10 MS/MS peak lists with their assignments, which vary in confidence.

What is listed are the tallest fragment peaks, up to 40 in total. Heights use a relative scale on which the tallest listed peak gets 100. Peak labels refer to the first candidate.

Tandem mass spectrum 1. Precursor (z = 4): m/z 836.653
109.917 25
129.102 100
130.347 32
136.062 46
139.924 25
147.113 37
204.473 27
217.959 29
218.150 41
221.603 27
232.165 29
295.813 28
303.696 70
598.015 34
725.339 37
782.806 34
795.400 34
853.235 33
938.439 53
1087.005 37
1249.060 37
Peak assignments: -
Putative peptide: no reliable match
Precursor neutral mass: 3342.583 Da

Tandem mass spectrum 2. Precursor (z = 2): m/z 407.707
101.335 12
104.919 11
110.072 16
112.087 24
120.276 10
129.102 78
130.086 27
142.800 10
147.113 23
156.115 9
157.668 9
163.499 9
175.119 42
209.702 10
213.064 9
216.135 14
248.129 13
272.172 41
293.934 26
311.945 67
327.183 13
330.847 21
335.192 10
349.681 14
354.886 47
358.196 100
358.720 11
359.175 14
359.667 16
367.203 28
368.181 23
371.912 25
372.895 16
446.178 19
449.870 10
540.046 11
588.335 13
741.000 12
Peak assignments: -
Putative peptide: unassigned
Precursor neutral mass: 813.399 Da

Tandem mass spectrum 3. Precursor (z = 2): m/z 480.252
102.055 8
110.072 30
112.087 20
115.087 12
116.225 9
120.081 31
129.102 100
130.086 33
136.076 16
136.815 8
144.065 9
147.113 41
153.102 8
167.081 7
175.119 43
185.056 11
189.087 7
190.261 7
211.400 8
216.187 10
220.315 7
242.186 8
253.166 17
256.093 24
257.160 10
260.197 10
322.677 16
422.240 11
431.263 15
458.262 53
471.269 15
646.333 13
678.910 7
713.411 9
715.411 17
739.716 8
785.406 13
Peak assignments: 102.055: imm E, 120.081: imm F, 129.102: y1-H2O, 130.086: y1-NH3, 147.113: y1, 242.186: b2, 431.263: p-H3PO4++, 458.262: b4-H3PO4, 715.411: b6-H3PO4
Putative peptide: KLS[+79.9663]FEKK (prob. 99%)
Precursor neutral mass: 958.489 Da

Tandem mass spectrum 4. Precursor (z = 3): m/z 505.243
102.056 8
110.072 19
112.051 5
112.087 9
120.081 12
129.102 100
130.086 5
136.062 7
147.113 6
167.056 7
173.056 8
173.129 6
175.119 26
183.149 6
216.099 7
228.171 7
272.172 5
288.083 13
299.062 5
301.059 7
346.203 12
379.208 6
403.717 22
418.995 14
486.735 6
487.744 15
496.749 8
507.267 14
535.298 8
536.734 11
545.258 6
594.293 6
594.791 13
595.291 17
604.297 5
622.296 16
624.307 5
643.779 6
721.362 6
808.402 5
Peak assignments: -
Putative peptide: no peptide assigned
Precursor neutral mass: 1512.707 Da

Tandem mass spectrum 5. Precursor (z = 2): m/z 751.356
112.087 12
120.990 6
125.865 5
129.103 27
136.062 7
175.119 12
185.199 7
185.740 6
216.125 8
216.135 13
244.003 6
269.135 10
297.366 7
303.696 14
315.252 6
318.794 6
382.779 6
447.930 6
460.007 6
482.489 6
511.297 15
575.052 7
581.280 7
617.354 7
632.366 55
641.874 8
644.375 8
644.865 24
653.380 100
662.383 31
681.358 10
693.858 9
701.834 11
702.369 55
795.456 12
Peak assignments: -
Putative peptide: unidentified
Precursor neutral mass: 1500.697 Da

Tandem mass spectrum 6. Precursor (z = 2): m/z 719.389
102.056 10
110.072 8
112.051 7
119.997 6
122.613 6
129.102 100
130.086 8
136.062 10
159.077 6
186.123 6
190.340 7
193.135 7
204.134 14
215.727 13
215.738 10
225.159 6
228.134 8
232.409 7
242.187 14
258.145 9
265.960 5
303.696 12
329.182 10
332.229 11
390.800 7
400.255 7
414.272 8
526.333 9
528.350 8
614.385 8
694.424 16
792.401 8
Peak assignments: -
Putative peptide: no reliable match
Precursor neutral mass: 1436.763 Da

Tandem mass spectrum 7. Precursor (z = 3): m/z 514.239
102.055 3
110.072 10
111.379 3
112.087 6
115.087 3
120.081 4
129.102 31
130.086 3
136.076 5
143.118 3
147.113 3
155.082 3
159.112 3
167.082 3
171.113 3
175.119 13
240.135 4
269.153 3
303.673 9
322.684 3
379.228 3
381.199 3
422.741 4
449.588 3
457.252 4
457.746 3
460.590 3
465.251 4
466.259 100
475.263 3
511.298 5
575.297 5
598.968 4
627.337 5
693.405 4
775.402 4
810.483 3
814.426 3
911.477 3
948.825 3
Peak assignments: -
Putative peptide: unidentified
Precursor neutral mass: 1539.695 Da

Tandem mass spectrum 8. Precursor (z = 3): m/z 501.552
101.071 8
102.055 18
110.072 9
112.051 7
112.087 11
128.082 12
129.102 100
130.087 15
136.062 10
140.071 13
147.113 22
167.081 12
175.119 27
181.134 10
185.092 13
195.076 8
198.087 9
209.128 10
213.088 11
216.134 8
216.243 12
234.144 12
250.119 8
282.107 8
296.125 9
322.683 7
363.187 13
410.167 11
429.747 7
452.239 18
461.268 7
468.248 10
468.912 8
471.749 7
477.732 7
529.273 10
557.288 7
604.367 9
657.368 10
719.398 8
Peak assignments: -
Putative peptide: no peptide assigned
Precursor neutral mass: 1501.634 Da

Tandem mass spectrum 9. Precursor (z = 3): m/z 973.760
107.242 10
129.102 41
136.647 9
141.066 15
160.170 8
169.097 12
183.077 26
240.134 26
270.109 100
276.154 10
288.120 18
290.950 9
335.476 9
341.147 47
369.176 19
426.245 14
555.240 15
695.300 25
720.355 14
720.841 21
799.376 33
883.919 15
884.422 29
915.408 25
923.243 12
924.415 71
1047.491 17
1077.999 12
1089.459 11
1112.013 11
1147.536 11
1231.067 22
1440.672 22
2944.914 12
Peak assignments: -
Putative peptide: no peptide assigned
Precursor neutral mass: 2918.258 Da

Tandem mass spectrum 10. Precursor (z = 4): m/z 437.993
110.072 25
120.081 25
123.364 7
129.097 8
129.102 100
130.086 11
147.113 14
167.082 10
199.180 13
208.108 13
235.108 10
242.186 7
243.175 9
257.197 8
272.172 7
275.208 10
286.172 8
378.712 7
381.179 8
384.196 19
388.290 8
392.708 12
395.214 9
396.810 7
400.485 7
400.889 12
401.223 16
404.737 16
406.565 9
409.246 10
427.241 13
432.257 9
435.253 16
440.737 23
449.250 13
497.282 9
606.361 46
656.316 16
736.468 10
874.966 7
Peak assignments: 110.072: imm H, 120.081: imm F, 129.102: b2++, 130.086: y1-NH3, 147.113: y1, 242.186: internal-LK, 243.175: y4++, 257.197: b2, 275.208: y2, 384.196: b6-NH3++, 388.290: y3, 392.708: b6++, 440.737: b7-NH3++, 449.250: b7++, 497.282: b8-NH3++, 874.966: p++
Putative peptide: KKDFQHLISS[+79.9663]PLKK (prob. 75%) or KKDFQHLIS[+79.9663]SPLKK (prob. 20%)
The doubt is over which residue is modified.
Precursor neutral mass: 1747.943 Da

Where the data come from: Species: Homo sapiens. The study examines the signalling pathways downstream of the mammalian 3' end processing factor CFIm. Human cell lines with siRNA knockdown or stable overexpression of CFIm25 (NUDT21) or CFIm68 (CPSF6) were profiled by multi-omics, including TMT-labelled proteome and phosphoproteome analysis. These runs are phosphopeptide-enriched TMT pools that each combine several conditions. Note that the instrument was Q Exactive HF.